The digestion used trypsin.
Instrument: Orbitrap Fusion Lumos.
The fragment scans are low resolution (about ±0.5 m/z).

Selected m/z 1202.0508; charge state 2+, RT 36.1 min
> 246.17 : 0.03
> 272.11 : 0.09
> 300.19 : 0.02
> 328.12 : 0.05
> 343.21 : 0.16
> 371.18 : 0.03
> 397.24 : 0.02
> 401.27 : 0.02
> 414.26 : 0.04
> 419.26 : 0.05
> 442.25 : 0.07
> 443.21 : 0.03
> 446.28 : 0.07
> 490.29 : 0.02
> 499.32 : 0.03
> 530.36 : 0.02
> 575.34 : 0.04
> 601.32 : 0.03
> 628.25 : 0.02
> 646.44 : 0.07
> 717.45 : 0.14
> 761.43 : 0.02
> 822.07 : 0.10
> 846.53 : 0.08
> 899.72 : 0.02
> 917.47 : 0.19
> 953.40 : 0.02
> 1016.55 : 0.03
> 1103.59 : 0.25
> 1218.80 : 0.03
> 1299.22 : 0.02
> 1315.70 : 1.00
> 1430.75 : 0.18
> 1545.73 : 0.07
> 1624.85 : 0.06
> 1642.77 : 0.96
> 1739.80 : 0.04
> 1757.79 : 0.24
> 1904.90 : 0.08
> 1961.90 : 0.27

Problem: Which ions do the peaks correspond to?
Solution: 246.17 is y2, 446.28 is y4, 575.34 is y5, 717.45 is y7, 846.53 is y8, 917.47 is y9, 1016.55 is y10, 1103.59 is y11, 1218.80 is y12, 1315.70 is y13, 1430.75 is y14, 1545.73 is y15, 1642.77 is y16, 822.07 is y16^2+, 1904.90 is y18, 1961.90 is y19, 272.11 is b3, 343.21 is b4, 442.25 is b5, 499.32 is b6, 761.43 is b8, 328.12 is y3-17, 1624.85 is y16-18, 628.25 is b7-18, 414.26 is a5, 1757.79 is y17 or b18

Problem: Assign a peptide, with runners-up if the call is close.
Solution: AAEAVGFDPDDPDSVAEAAETVAR - 99%

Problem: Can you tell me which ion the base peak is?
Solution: The ion at m/z 1315.70 is y13, corresponding to the last 13 residues (PDSVAEAAETVAR), charge 1+.

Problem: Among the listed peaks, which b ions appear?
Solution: b3, b4, b5, b6 and b8.